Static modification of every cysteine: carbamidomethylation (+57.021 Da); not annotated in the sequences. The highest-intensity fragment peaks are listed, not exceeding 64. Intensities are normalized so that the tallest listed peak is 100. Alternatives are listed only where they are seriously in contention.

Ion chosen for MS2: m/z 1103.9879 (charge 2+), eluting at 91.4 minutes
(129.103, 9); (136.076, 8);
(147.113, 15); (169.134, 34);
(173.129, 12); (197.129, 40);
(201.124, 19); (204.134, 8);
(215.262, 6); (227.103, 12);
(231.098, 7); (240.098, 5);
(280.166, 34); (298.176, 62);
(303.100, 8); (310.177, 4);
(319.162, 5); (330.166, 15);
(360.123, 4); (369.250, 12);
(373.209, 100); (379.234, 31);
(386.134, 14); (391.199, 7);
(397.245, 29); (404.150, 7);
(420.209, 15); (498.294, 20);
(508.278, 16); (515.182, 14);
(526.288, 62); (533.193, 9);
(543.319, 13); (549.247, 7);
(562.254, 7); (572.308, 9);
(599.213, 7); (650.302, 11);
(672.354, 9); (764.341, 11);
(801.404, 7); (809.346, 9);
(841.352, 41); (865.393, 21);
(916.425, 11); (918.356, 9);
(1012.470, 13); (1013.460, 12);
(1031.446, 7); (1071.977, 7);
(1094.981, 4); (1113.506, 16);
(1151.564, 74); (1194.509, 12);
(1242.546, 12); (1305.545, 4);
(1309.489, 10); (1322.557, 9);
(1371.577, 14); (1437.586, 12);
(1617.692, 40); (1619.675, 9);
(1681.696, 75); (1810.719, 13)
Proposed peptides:
#1 PVTVEPM(+15.99)DQYDDEEGLPEK: confident
Modified residues: oxidation on M7
Monoisotopic mass: 2205.9624 Da
Explained intensity: 70%
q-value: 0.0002
Neutral mass: 2205.961 Da
Assigned peaks: 147.113 is y1, 373.209 is y3, 543.319 is y5, 672.354 is y6, 801.404 is y7, 916.425 is y8, 1031.446 is y9, 1194.509 is y10, 1322.557 is y11, 1437.586 is y12, 1681.696 is y14, 841.352 is y14 2+, 1810.719 is y15, 197.129 is b2, 298.176 is b3, 397.245 is b4, 526.288 is b5, 1013.460 is b9, 129.103 is y1-H2O, 1305.545 is y11-NH3, 1617.692 is y14-CH4SO, 809.346 is y14-CH4SO 2+, 280.166 is b3-H2O, 379.234 is b4-H2O, 508.278 is b5-H2O, 169.134 is a2, 369.250 is a4, 498.294 is a5, 1094.981 is precursor-H2O 2+, 173.129 is int. VT-CO, 201.124 is int. VT, 227.103 is int. EP, 330.166 is int. TVE, 360.123 is int. PM(+15.99)D, 136.076 is immonium Y

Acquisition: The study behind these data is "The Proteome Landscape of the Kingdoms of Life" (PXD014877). Conditions of this sample: organism: Gallus gallus; fraction: high-pH fraction 7. Proteolytic enzyme: trypsin. Mass spectrometer: Q Exactive. Fragmentation method: HCD.